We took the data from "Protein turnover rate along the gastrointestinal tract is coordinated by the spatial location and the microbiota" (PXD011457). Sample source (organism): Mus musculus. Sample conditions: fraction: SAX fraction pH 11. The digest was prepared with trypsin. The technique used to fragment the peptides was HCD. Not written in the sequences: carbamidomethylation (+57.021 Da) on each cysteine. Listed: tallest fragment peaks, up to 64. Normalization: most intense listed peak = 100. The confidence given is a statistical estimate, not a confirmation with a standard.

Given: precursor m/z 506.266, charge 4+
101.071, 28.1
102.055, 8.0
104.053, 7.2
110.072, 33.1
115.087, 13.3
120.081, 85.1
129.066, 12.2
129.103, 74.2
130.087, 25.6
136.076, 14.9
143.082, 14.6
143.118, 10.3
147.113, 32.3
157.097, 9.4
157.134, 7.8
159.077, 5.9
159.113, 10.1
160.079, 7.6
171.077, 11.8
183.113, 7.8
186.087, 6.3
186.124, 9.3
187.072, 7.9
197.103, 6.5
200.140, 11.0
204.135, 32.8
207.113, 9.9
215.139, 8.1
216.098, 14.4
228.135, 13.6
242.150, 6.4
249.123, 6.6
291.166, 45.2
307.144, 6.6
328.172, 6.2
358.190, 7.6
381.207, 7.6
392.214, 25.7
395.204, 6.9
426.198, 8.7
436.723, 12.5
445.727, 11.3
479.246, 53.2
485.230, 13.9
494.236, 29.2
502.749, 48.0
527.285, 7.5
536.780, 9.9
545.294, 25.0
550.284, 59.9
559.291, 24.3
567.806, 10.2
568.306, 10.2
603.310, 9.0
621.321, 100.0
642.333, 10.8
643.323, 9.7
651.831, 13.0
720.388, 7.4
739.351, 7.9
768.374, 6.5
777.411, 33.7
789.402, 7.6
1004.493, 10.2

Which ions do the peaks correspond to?
* 147.113 = y1 +K
* 204.135 = y2 +G
* 291.166 = y3 +S
* 392.214 = y4 +T
* 479.246 = y5 +S
* 550.284 = y6 +A
* 621.321 = y7 +A
* 720.388 = y8 +V
* 777.411 = y9 +G
* 328.172 = b3 +GRN
* 642.333 = b6 +KGE
* 789.402 = b7 +F
* 395.204 = b7++
* 445.727 = b8++ +T
* 1004.493 = b9 +N
* 502.749 = b9++
* 559.291 = b10++ +L
* 651.831 = b12++ +QG
* 129.103 = y1-H2O
* 130.087 = y1-NH3
* 186.124 = y2-H2O
* 603.310 = y7-H2O
* 197.103 = b2-NH3
* 436.723 = b8-H2O++
* 494.236 = b9-NH3++
* 643.323 = b12-NH3++
* 115.087 = internal-AA-CO
* 143.082 = internal-AA
* 157.097 = internal-GV
* 159.077 = internal-AS
* 186.087 = internal-QG
* 187.072 = internal-GE
* 200.140 = internal-NL-CO
* 216.098 = internal-TN
* 228.135 = internal-NL
* 242.150 = internal-LQ
* 249.123 = internal-FT
* 101.071 = Q immonium
* 102.055 = E immonium
* 120.081 = F immonium

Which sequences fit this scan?
GRNKGEFTNLQGVAASTSGK
How sure: 0.99
Runners-up: n/a